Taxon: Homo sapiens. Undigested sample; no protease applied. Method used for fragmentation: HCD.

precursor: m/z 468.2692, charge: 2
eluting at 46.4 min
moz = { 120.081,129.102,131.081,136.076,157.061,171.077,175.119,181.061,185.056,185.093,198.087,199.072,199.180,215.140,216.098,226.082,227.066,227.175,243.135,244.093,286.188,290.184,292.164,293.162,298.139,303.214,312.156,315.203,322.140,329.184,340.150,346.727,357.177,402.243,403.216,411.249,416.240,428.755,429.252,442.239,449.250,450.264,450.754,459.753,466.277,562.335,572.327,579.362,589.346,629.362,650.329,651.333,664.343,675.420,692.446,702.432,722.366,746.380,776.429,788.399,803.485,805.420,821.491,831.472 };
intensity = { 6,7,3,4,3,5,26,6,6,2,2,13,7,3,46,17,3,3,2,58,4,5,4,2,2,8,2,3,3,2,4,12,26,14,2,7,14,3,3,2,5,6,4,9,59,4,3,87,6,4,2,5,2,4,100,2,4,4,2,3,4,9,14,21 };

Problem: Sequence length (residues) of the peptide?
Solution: Peptide length = 7 residues.

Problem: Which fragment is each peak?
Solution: 175.119 [y1], 303.214 [y2], 466.277 [y3], 579.362 [y4], 290.184 [y4^2], 692.446 [y5], 346.727 [y5^2], 821.491 [y6], 411.249 [y6^2], 244.093 [b2], 357.177 [b3], 286.188 [y2-NH3], 449.250 [y3-NH3], 562.335 [y4-NH3], 675.420 [y5-NH3], 803.485 [y6-H2O], 402.243 [y6-H2O^2], 226.082 [b2-H2O], 227.066 [b2-NH3], 340.150 [b3-NH3], 216.098 [a2], 329.184 [a3], 459.753 [p-NH3^2], 199.180 [internal-LI-CO], 215.140 [internal-EL-CO], 227.175 [internal-LI], 243.135 [internal-EL], 292.164 [internal-YK], 136.076 [Y immonium]

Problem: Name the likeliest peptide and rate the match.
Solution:
- NELIYKR | 90%

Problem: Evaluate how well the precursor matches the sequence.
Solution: The error is +0.2 ppm, given a calculated m/z of 468.2691.